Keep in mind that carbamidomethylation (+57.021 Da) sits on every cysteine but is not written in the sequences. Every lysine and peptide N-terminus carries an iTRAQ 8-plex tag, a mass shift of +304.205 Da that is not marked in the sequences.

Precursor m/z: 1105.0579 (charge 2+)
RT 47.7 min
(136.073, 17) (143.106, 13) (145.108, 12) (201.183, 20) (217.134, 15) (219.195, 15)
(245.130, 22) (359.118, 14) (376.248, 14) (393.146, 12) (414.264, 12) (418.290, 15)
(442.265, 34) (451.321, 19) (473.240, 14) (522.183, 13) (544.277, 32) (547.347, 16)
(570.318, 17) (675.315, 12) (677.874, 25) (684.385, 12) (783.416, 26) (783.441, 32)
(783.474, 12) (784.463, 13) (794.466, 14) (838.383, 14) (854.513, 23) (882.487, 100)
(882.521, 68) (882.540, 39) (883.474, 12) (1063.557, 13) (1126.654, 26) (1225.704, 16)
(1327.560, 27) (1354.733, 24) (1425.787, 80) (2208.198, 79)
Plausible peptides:
1. HQNVVPFVEAMYNDEL: probable
Modifications: only the fixed ones; Mass error: +8.3 ppm; Intensity explained: 42%; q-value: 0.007; Observed mass: 2208.101 Da
Assigned peaks:
* 442.265 = b1
* 684.385 = b3
* 783.441 = b4
* 882.521 = b5
* 1225.704 = b8
* 1354.733 = b9
* 677.874 = b9(2+)
* 1425.787 = b10
* 854.513 = a5
* 359.118 = int. NDE
* 473.240 = int. PFVE
* 522.183 = int. YNDE
* 544.277 = int. PFVEA
* 675.315 = int. PFVEAM
* 136.073 = imm Y

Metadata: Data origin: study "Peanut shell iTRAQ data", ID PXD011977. Species sampled: Arachis hypogaea. Experimental condition: run type: fraction series; material: shell; extract: high-pH reversed-phase peptide fraction; itraq channels: mixed treatment conditions. Cleaved with trypsin. Instrument of acquisition: TripleTOF 5600.